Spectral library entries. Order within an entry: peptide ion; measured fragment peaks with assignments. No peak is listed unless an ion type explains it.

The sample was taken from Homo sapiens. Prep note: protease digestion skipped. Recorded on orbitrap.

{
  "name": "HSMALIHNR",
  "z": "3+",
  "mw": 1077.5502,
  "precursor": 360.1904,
  "peaks": {"110.071": [999, "imm H"],"158.093": [48, "y1-NH3"],"175.119": [246, "y1"],"191.085": [72, "int. SM-CO"],"213.614": [206, "y3++"],"219.080": [52, "int. SM"],"225.098": [129, "b2"],"252.109": [42, "int. HN"],"272.136": [67, "y2-NH3"],"289.163": [128, "y2"],"290.118": [57, "int. SMA"],"356.139": [97, "b3"],"409.165": [49, "b4-H2O"],"409.194": [52, "y3-NH3"],"426.221": [369, "y3"],"427.176": [259, "b4"],"512.264": [80, "a5"],"539.305": [164, "y4"],"540.260": [68, "b5"],"652.388": [55, "y5"],"723.423": [56, "y6"]}
}
Match confidence: secure

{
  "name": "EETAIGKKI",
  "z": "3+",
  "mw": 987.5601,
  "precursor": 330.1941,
  "peaks": {"74.061": [199, "imm T"],"84.045": [859, "imm E-H2O"],"84.082": [111, "imm K-NH3"],"86.097": [999, "imm L/I"],"102.056": [145, "a1"],"132.102": [46, "y1"],"241.082": [104, "b2-H2O"],"243.171": [28, "y2-NH3"],"260.197": [239, "y2"],"279.703": [124, "y5++"],"299.208": [48, "int. IGK"],"314.220": [61, "int. GKK"],"342.130": [112, "b3-H2O"],"365.746": [108, "y7++"],"388.293": [42, "y3"],"421.260": [39, "y8-H2O++"],"427.305": [41, "y4-H2O"],"445.314": [518, "y4"],"558.399": [205, "y5"],"629.435": [227, "y6"]}
}
Match confidence: secure

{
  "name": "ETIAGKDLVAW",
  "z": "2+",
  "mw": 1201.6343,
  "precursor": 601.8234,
  "peaks": {"84.082": [148, "imm K-NH3"],"86.097": [524, "imm L/I"],"159.092": [203, "imm W"],"203.103": [172, "a2"],"205.098": [999, "y1"],"213.087": [273, "b2-H2O"],"229.119": [51, "int. DL"],"231.098": [278, "b2"],"276.135": [754, "y2"],"301.152": [47, "int. GKD"],"326.171": [252, "b3-H2O"],"328.187": [58, "int. DLV"],"344.182": [67, "b3"],"372.187": [47, "int. AGKD"],"397.209": [54, "b4-H2O"],"414.237": [63, "int. GKDL"],"456.282": [76, "int. KDLV"],"697.351": [217, "b7-H2O"],"788.430": [98, "y7"],"810.435": [242, "b8-H2O"],"828.444": [107, "b8"],"859.468": [230, "y8"],"927.512": [95, "b9"]}
}
Match confidence: secure